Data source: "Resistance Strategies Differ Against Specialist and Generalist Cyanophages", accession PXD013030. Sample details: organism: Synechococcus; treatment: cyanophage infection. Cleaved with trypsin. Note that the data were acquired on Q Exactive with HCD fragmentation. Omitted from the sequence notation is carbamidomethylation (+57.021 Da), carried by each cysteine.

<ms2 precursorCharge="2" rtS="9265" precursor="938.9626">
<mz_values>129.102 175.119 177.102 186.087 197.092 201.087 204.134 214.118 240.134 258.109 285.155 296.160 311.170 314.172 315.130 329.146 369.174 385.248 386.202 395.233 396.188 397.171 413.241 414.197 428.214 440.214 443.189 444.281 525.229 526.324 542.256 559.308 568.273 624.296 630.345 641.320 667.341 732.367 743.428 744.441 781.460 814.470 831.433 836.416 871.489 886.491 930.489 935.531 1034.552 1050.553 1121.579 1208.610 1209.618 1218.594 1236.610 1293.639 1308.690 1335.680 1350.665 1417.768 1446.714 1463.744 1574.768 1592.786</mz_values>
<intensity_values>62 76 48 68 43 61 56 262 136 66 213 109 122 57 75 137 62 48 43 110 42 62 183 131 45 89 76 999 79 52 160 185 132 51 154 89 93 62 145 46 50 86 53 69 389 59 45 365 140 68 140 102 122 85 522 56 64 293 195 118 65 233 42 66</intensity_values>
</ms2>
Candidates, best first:
  VNAEQVS[Formyl]SYGALADPSLK [90%]
Modified residues: formylation on S7
Elemental formula: C81H129N21O30
Calculated mass: 1875.9214 Da
Bonds covered: 13 of 17
Stretches of unproven order: V1-N2, P15-K18
Ions assigned: 444.281 = y4 | 559.308 = y5 +D | 630.345 = y6 +A | 743.428 = y7 +L | 814.470 = y8 +A | 871.489 = y9 +G | 1034.552 = y10 +Y | 1121.579 = y11 +S | 1236.610 = y12 +S[Formyl] | 1335.680 = y13 +V | 1463.744 = y14 +Q | 732.367 = y14^2+ | 1592.786 = y15 +E | 214.118 = b2 +VN | 285.155 = b3 +A | 414.197 = b4 +E | 542.256 = b5 +Q | 641.320 = b6 +V | 129.102 = y1-18 | 1218.594 = y12-18 | 1446.714 = y14-17 | 1574.768 = y15-18 | 197.092 = b2-17 | 396.188 = b4-18 | 397.171 = b4-17 | 525.229 = b5-17 | 624.296 = b6-17 | 386.202 = a4 | 186.087 = int(NA) | 201.087 = int(AE) | 258.109 = int(EQ) | 315.130 = int(NAE) | 329.146 = int(AEQ) | 428.214 = int(AEQV) | 443.189 = int(NAEQ)